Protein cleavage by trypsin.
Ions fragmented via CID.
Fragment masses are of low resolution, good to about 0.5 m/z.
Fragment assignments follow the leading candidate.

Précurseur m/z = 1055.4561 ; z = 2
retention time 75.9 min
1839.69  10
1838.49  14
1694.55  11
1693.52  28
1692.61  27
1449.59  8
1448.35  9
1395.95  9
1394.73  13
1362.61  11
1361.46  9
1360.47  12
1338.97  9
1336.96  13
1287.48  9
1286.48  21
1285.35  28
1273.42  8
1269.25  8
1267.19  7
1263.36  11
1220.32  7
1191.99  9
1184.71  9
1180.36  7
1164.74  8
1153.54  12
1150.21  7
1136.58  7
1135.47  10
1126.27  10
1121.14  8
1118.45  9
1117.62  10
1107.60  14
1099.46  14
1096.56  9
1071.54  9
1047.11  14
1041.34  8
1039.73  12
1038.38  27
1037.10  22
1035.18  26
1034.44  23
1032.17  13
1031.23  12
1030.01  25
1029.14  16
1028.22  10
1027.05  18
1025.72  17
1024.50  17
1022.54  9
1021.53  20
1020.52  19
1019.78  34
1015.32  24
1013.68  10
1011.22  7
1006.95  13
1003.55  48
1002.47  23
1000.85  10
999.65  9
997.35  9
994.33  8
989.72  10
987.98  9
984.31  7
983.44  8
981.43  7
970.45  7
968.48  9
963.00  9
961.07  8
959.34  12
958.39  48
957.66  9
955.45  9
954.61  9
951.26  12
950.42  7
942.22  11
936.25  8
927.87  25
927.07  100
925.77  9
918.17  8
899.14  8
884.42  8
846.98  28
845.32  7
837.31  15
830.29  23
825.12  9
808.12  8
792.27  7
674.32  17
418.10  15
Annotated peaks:
b3+: 418.10
y5+: 674.32
b6+: 825.12
y6+: 837.31
y13++: 846.98
y14++: 927.07
b8+: 1011.22
y8+: 1099.46
b9+: 1126.27
b10+: 1273.42
y10+: 1285.35
y10+ M+1: 1286.48
y11+: 1448.35
y13+: 1692.61
y13+ M+1: 1693.52
b14+: 1838.49
b14+ M+1: 1839.69
Assignment: (cam)-SLC(cam)PFYGEDFYC(cam)EIPR (0.85)
PTMs: carbamidomethylation on the N-terminus, carbamidomethylation on C3 and carbamidomethylation on C12 | Calculated monoisotopic mass: 2108.8972 Da | Error: +0.2 ppm | Observed mass: 2108.898 Da